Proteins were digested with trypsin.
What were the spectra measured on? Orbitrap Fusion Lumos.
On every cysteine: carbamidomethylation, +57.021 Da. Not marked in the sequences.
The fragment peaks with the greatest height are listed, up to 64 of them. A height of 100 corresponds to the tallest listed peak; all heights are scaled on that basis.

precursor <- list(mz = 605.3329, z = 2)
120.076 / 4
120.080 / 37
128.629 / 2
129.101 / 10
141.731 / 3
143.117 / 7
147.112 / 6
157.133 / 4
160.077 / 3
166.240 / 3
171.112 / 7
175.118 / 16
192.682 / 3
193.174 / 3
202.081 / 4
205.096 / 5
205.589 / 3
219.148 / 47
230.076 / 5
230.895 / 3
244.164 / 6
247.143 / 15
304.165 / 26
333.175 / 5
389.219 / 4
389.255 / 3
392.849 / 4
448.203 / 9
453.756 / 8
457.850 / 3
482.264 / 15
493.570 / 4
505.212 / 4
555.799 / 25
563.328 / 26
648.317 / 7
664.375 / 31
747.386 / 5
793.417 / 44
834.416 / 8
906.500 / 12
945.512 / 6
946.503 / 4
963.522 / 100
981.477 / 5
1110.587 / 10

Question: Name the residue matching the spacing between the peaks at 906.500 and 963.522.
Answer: That is a gap of 57.022, so it matches glycine (G) (residue mass 57.021).

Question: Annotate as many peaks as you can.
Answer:
175.12	y1 +R
563.33	y4 +PYK
664.38	y5 +T
793.42	y6 +E
906.50	y7 +L
453.76	y7++
963.52	y8 +G
482.26	y8++
1110.59	y9 +F
555.80	y9++
247.14	b2 +VF
304.17	b3 +G
945.51	y8-H2O
946.50	y8-NH3
219.15	a2
143.12	int(GL-CO)
171.11	int(GL)
205.10	int(FG)
389.22	int(PYK)
120.08	F immonium

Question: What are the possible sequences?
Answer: VFGLETPYKR (99%)

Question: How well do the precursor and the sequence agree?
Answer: The error is -3.4 ppm relative to the theoretical m/z of 605.3350.

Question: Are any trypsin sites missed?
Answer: 1 (after K9).

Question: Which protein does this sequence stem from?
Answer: Transcriptional regulator, MarR family (Fjoh_4320, A5FBT9), residues 327 to 336.